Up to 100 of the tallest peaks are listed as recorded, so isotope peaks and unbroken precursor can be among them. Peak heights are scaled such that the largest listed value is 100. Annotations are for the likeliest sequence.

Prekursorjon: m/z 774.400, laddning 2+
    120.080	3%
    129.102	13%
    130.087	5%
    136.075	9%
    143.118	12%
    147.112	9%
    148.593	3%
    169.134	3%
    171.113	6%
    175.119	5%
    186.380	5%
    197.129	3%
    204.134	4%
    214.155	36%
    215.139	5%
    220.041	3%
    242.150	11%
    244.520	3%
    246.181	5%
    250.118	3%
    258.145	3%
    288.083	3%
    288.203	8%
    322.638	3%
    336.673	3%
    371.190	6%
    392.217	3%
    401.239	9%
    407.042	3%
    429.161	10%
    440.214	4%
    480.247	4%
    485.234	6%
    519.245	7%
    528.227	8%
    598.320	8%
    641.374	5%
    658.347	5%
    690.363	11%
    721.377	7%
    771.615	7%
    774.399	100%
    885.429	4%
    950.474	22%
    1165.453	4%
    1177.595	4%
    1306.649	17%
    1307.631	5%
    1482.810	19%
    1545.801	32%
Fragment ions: 147.112 (y1 +K) | 392.217 (y4 +GTS) | 721.377 (y7 +SIE) | 950.474 (y9 +TQ) | 1177.595 (y11 +NL) | 1306.649 (y12 +E) | 242.150 (b2 +(+57.02)-AI) | 371.190 (b3 +E) | 485.234 (b4 +N) | 598.320 (b5 +L) | 129.102 (y1-H2O) | 130.087 (y1-NH3) | 214.155 (a2) | 774.399 (precursor^2+) | 1307.631 (y12 13C)
Peptide: (+57.02)-AIENLTQSIEGTSK
ID confidence: moderate

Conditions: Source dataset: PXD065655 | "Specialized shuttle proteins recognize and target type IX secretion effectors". Material from Flavobacterium johnsoniae was analysed. Digestion was done with trypsin. The data come from Q Exactive Plus. Processing: isotope clusters collapsed and converted to charge 1; other peaks left as measured.